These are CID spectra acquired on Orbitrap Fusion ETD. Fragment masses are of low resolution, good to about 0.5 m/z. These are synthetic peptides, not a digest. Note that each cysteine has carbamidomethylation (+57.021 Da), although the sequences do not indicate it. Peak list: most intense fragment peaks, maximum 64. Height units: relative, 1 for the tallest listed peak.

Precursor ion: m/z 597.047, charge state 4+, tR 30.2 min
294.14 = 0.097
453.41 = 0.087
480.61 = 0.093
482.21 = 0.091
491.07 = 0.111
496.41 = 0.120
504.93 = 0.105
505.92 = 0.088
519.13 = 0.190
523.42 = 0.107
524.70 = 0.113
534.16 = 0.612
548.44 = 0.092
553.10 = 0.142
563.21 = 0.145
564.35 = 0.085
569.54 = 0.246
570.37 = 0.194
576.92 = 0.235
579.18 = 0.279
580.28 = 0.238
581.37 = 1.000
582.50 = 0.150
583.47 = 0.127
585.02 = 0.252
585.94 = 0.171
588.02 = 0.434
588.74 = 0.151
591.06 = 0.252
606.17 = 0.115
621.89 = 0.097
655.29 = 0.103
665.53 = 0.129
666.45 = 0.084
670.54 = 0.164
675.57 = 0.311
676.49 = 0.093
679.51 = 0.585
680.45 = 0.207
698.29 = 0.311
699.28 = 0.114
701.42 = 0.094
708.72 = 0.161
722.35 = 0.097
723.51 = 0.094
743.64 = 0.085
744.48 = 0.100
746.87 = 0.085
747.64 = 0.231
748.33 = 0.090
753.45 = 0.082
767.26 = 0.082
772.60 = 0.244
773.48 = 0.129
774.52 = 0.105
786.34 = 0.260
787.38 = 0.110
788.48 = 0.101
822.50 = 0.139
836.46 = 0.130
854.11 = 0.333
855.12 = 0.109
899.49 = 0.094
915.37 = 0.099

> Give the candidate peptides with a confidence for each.
RPVGIGVYGHPSHLESEFEM[Oxidation]K - very strong

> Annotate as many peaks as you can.
y2 at 294.14, b10^2 at 519.13, b5 at 523.42, b15^3 at 534.16, y11^2 at 675.57, b7 or b13^2 at 679.51, b19^3 at 698.29, y13^2 at 772.60, y6 at 786.34, y6 M+1 at 787.38, y14^2 at 854.11, b9 at 899.49, y7 at 915.37